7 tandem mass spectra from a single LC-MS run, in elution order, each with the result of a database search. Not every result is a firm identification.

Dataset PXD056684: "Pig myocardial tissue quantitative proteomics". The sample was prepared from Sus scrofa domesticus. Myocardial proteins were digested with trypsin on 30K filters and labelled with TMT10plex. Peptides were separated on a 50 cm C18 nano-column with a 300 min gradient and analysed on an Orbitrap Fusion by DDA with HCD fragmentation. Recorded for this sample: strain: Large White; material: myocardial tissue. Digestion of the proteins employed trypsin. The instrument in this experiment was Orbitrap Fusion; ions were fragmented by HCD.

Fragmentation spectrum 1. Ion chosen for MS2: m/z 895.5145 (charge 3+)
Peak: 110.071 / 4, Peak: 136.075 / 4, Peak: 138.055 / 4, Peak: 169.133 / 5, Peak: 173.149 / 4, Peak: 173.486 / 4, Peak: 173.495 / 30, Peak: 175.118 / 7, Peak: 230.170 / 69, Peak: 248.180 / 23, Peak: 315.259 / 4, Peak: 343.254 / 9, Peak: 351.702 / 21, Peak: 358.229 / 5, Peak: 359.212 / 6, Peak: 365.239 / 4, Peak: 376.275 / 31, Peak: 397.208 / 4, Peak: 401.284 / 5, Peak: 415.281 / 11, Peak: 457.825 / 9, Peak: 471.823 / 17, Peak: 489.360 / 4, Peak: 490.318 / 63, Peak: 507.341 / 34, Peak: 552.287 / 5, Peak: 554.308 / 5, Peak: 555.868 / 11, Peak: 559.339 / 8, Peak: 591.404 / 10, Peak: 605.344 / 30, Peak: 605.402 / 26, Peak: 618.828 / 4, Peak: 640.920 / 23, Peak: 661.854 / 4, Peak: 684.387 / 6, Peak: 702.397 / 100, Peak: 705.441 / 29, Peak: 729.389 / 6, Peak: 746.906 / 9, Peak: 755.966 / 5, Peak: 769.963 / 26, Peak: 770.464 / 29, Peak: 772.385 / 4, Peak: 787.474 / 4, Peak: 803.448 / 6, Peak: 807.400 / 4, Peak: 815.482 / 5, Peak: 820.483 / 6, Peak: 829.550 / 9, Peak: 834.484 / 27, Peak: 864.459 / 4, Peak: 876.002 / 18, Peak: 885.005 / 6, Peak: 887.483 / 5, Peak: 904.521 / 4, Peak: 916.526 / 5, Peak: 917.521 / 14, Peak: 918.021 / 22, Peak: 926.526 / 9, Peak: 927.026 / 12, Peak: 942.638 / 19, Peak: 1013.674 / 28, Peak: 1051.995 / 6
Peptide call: [TMT6plex]-EK[TMT6plex]LIAPVAEEETTIPN[Deamidated]NK[TMT6plex] 99%
Mods: a TMT 6/10/11-plex tag on the N-terminus, a TMT 6/10/11-plex tag on K2, deamidation on N16 and a TMT 6/10/11-plex tag on K18 | Monoisotopic mass: 2683.5252 Da | Stretches of unproven order: K2-L3
Peak identities: 702.397 is y4, 230.170 is whole tag, 490.318 is y2, 507.341 is b5++, 376.275 is y1, 605.344 is y3, 705.441 is b9++, 770.464 is b10++ iso1, 1013.674 is b5, 834.484 is b11++, 769.963 is b10++, 605.402 is b7++, 640.920 is b8++, 351.702 is y4++, 942.638 is b4, 876.002 is b12-H2O++, 471.823 is b4++, 927.026 is b13-NH3++, 555.868 is b6++, 415.281 is b3++, 926.526 is b13-H2O++, 829.550 is b3, 885.005 is b12++, 684.387 is y4-H2O, 359.212 is b1, 916.526 is y6, 815.482 is y5, 397.208 is internal-PVAE

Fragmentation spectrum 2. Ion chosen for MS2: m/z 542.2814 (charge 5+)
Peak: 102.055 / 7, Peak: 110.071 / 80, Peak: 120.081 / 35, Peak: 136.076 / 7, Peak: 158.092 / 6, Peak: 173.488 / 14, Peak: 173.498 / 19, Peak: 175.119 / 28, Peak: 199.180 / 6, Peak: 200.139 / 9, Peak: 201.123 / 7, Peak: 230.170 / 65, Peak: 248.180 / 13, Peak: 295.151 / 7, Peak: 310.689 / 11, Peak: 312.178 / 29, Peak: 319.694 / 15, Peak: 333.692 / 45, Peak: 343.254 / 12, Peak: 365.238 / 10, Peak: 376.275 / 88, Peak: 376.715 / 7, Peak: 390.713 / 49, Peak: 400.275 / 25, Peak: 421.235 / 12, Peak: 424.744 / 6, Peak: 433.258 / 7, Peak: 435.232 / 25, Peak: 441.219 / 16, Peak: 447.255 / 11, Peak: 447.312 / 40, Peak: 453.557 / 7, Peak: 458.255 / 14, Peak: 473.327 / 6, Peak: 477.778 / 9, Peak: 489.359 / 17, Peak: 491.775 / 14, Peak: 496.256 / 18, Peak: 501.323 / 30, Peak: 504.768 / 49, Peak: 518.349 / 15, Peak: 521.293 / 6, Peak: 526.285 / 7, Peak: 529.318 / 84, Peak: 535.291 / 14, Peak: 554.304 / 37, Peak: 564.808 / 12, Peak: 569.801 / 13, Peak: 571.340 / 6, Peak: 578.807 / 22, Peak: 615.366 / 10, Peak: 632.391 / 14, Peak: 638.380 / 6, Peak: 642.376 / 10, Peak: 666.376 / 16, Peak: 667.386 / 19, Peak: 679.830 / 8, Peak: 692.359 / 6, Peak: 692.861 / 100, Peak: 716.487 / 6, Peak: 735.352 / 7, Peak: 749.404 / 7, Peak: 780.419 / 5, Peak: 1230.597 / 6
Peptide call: [TMT6plex]-LGEHNIDVLEGNEQFINAAK[TMT6plex], carrying a calcium ion in place of two protons (+37.947 Da) at an undetermined site 90%
Peak identities: 376.275 is y1, 529.318 is b3, 110.071 is immonium H, 230.170 is whole tag, 504.768 is b7++, 390.713 is b5++, 333.692 is b4++, 447.312 is y2, 554.304 is b8++, 120.081 is immonium F, 501.323 is a3, 400.275 is b2, 496.256 is b7-NH3++, 666.376 is b4, 518.349 is y3, 632.391 is y4, 343.254 is b1, 447.255 is b6++, 615.366 is y4-NH3, 679.830 is y10++, 102.055 is immonium E, 735.352 is y11-H2O++, 638.380 is a4, 780.419 is b5

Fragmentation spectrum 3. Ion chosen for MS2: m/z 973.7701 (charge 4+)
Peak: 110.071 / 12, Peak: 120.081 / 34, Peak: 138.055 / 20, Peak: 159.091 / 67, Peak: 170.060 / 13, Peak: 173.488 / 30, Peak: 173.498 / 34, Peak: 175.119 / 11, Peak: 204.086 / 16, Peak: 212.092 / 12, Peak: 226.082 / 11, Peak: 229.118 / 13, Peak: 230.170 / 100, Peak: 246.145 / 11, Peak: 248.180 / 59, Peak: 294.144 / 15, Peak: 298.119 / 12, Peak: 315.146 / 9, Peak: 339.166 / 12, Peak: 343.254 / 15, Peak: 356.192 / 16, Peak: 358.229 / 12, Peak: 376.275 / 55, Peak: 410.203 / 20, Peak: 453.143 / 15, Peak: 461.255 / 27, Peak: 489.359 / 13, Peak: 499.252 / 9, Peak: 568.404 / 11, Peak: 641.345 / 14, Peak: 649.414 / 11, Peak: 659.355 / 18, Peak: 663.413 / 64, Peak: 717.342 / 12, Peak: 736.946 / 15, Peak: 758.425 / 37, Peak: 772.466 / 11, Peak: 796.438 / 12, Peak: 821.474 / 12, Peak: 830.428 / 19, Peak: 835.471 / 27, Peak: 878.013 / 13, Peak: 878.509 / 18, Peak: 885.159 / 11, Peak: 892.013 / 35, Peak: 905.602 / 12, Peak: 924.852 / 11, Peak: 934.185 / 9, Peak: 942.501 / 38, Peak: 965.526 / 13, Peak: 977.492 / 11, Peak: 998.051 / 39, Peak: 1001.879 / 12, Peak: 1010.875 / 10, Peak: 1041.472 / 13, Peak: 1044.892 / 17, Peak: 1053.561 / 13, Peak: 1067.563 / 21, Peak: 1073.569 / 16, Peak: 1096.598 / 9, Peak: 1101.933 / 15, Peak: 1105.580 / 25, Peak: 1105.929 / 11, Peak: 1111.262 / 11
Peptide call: [TMT6plex]-SGSPTVPIK[TMT6plex]PSC[Carbamidomethyl]IPN[Deamidated]GK[TMT6plex]ENFSGSTSLWQNI via the M+1 peak 80%; else [TMT6plex]-SGSPTVPIK[TMT6plex]PSC[Carbamidomethyl]IPNGK[TMT6plex]EN[Deamidated]FSGSTSLWQNI via the M+1 peak 5%
Peak identities (best match): 230.170 is whole tag, 159.091 is immonium W, 663.413 is b9++, 998.051 is b15++, 758.425 is b6, 892.013 is b13++, 120.081 is immonium F, 461.255 is b3, 835.471 is b12++, 659.355 is b5, 1073.569 is b25+++, 356.192 is y3-H2O, 641.345 is b5-H2O, 229.118 is y2-NH3, 1111.262 is b26+++, 568.404 is internal-PIK[TMT6plex], 246.145 is y2, 1010.875 is b23+++

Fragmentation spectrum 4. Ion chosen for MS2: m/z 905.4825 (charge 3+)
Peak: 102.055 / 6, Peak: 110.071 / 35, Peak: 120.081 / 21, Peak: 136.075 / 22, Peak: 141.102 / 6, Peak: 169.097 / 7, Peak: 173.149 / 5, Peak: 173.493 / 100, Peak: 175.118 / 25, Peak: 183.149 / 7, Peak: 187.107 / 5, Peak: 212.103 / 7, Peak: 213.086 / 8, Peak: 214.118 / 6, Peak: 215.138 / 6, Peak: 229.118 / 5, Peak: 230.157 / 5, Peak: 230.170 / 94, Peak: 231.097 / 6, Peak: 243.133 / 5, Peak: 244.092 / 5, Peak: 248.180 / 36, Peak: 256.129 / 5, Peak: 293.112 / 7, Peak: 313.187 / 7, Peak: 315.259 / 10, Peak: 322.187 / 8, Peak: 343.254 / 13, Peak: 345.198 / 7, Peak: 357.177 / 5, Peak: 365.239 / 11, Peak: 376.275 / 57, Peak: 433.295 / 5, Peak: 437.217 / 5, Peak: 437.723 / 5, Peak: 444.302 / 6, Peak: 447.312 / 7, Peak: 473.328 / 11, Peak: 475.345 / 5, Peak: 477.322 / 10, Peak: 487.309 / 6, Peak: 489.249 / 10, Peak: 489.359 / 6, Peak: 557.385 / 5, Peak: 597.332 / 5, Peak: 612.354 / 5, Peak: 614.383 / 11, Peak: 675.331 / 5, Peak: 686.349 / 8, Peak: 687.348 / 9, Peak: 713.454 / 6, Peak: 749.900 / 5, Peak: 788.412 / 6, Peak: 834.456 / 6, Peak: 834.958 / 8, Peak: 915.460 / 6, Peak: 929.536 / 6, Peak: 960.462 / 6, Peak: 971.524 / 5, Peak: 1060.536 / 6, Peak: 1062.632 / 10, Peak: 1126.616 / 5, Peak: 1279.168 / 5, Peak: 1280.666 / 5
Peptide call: [TMT6plex]-DGPLNM[Oxidation]ILDDGGDLTNLVHTK[TMT6plex] via the M+2 peak 85%; else none of these 15%
Mods: a TMT 6/10/11-plex tag on the N-terminus, oxidation on M6 and a TMT 6/10/11-plex tag on K21 | Monoisotopic mass: 2711.4206 Da | Stretches of unproven order: G2-L4, N5-D9, D10-L17
Peak identities: 230.170 is whole tag, 376.275 is y1, 110.071 is immonium H, 614.383 is y3, 477.322 is y2, 345.198 is b1, 713.454 is y4, 749.900 is y12++, 230.157 is y2-H2O++, 612.354 is b4

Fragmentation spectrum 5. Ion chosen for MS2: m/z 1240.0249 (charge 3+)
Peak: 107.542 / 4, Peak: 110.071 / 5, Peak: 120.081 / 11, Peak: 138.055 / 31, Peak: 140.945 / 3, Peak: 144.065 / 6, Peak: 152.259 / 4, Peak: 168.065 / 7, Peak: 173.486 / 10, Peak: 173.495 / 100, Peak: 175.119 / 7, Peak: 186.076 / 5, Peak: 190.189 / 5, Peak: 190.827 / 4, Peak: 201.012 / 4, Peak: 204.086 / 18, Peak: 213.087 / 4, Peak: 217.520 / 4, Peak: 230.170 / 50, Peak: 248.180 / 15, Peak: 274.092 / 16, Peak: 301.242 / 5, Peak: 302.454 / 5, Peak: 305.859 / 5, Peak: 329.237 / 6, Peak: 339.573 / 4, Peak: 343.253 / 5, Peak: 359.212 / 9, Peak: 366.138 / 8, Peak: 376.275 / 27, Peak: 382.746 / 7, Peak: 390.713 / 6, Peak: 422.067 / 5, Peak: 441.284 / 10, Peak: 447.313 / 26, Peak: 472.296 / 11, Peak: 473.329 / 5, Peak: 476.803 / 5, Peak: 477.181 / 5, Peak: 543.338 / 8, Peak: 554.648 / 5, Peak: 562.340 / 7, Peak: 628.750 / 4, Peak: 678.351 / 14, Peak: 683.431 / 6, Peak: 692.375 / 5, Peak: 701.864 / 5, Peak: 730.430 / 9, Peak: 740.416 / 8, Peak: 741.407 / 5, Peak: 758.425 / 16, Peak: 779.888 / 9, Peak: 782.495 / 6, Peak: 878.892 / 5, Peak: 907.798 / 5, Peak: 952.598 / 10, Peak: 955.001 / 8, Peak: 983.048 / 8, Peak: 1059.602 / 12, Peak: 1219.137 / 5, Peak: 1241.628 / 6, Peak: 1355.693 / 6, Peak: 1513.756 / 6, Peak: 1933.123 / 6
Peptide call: [TMT6plex]-ELASQPDVDGFLVGGASLK[TMT6plex]PEFVDIIN[Deamidated]AK[TMT6plex] 90%
Mods: a TMT 6/10/11-plex tag on the N-terminus, a TMT 6/10/11-plex tag on K19, deamidation on N27 and a TMT 6/10/11-plex tag on K29 | Monoisotopic mass: 3717.0485 Da | Stretches of unproven order: S4-Q5, P6-G10, F11-V13, G14-A16, S17-I26
Peak identities: 230.170 is whole tag, 376.275 is y1, 447.313 is y2, 758.425 is b5, 1059.602 is y16++, 120.081 is immonium F, 472.296 is b2, 359.212 is b1, 730.430 is a5, 543.338 is b3, 740.416 is b5-H2O, 562.340 is y3, 1933.123 is y13, 1241.628 is b10

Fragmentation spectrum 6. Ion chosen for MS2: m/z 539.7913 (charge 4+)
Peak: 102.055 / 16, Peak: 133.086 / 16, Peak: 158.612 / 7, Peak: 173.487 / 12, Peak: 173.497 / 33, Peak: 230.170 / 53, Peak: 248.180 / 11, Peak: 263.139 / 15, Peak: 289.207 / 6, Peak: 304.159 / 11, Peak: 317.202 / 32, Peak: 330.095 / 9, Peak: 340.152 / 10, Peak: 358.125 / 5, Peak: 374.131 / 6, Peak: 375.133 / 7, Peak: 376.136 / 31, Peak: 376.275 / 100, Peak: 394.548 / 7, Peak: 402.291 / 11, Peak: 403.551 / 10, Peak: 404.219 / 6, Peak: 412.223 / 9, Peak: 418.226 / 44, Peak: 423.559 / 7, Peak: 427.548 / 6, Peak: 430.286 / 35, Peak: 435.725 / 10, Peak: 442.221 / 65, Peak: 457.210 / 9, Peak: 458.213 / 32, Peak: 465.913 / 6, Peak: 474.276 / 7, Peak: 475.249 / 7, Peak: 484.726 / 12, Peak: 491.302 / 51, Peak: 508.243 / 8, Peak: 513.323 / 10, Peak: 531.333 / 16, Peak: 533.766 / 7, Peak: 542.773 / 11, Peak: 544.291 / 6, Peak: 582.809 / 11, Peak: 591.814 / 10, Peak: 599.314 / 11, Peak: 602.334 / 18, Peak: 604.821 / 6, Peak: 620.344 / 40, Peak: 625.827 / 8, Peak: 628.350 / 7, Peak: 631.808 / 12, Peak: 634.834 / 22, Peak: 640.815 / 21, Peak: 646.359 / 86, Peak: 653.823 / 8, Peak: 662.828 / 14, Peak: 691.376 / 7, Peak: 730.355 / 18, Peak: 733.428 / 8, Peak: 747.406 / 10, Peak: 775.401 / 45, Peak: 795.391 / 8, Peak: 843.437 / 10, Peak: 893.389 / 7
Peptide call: [TMT6plex]-SLTDELALVDVLEDK[TMT6plex], carrying a calcium ion in place of two protons (+37.947 Da) at an undetermined site 90%
Peak identities: 376.275 is y1, 646.359 is b4, 230.170 is whole tag, 491.302 is y2, 775.401 is b5, 620.344 is y3, 430.286 is b2, 317.202 is b1, 634.834 is y9++, 602.334 is y3-H2O, 102.055 is immonium E, 531.333 is b3, 484.726 is y6-NH3++, 402.291 is a2, 542.773 is y7++, 599.314 is y8++, 513.323 is b3-H2O, 747.406 is a5, 733.428 is y4, 625.827 is y9-H2O++, 628.350 is b4-H2O, 691.376 is y10++, 474.276 is y2-NH3, 533.766 is y7-H2O++, 289.207 is a1

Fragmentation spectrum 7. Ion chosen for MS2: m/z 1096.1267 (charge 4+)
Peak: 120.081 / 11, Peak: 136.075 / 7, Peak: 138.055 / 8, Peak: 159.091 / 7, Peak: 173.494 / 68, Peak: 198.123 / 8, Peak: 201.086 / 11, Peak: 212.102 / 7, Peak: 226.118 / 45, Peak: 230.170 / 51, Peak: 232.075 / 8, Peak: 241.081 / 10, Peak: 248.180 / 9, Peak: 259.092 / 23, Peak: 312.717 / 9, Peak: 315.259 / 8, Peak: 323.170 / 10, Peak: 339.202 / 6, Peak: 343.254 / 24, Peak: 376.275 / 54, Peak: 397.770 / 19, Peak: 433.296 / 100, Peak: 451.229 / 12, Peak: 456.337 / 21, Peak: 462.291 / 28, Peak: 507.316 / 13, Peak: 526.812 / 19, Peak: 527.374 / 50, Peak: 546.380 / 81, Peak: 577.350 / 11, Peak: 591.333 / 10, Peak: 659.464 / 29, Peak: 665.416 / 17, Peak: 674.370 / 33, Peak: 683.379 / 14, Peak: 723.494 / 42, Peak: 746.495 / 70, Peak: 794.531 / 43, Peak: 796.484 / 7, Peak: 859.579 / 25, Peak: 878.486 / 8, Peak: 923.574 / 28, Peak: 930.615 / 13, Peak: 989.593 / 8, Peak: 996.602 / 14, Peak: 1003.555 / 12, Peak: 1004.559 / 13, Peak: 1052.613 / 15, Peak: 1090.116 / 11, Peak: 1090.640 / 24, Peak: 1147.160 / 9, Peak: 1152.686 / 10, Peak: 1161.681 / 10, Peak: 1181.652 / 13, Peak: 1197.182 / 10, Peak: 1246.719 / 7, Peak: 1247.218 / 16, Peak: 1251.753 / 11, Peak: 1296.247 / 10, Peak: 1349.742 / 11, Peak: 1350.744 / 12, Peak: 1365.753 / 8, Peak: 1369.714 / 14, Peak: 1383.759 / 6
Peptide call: [TMT6plex]-LIAPVAEEETTIPNNK[TMT6plex]ITVVGVGQVGMAC[Carbamidomethyl]AISILGK[TMT6plex] via the M+1 peak 98%
Mods: a TMT 6/10/11-plex tag on the N-terminus, a TMT 6/10/11-plex tag on K16, carbamidomethylation on C29 and a TMT 6/10/11-plex tag on K36 | Monoisotopic mass: 4379.4781 Da | Stretches of unproven order: P4-V5, I12-K16, I17-T18, G21-V25, G26-M27
Peak identities: 433.296 is y2, 546.380 is y3, 746.495 is y5, 376.275 is y1, 230.170 is whole tag, 527.374 is b3, 794.531 is b6, 723.494 is b5, 659.464 is y4, 923.574 is b7, 859.579 is y6, 343.254 is b1, 1090.640 is y8, 259.092 is internal-EE, 456.337 is b2, 1247.218 is b19++ iso1, 1052.613 is b8, 1181.652 is b9, 930.615 is y7, 1350.744 is y11 iso1, 1090.116 is b16++, 1349.742 is y11, 201.086 is internal-AE, 1296.247 is b20++, 1197.182 is b18++, 1161.681 is y9, 241.081 is internal-EE-H2O, 315.259 is a1, 232.075 is internal-AC[Carbamidomethyl], 1365.753 is b11-H2O, 212.102 is internal-PN, 796.484 is internal-PNNK[TMT6plex]I, 1246.719 is b19++, 1383.759 is b11, 339.202 is internal-APVA